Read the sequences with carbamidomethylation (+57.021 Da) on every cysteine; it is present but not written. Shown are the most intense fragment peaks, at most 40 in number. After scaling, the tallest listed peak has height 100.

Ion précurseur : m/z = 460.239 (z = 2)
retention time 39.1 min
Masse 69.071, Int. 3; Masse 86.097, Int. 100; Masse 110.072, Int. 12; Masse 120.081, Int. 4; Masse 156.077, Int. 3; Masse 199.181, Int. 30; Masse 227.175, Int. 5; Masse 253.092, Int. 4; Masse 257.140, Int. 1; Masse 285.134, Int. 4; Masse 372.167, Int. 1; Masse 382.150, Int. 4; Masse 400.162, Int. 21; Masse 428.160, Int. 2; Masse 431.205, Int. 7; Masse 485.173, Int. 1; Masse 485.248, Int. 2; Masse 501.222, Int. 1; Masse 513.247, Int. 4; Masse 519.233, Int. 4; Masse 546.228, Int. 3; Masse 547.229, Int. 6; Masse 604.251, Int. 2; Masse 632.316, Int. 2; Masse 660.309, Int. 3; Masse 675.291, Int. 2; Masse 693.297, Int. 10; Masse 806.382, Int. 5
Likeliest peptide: ILFDHFGA (secure, 99%)
PTMs: none | Cleavages seen: 4 of 7 | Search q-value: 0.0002 | Protein: GroES-like protein (ANACAC_00867, B0MBE0) | Location: 421-428 | Taxon: Anaerostipes caccae | Observed mass: 918.463 Da
Ion assignments:
mz,ion
86.097,imm. L/I
110.072,imm. H
120.081,imm. F
199.181,a(2)
227.175,b(2)
253.092,int. DH
257.140,int. HF-CO
285.134,int. HF
400.162,int. FDH
431.205,y(4)
513.247,int. LFDH
546.228,y(5)
547.229,int. FDHF
675.291,y(6)-H2O
693.297,y(6)
806.382,y(7)

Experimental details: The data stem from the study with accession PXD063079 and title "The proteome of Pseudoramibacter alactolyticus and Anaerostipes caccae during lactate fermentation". The study covers Anaerostipes caccae and Pseudoramibacter alactolyticus. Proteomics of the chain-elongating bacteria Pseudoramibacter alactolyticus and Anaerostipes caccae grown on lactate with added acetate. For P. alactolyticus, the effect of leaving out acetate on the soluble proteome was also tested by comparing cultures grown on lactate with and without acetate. Recorded for this sample: material: cells; time: mid-exponential phase. Proteins were proteolysed with trypsin. For these measurements the instrument was Q Exactive and fragmentation was done by HCD.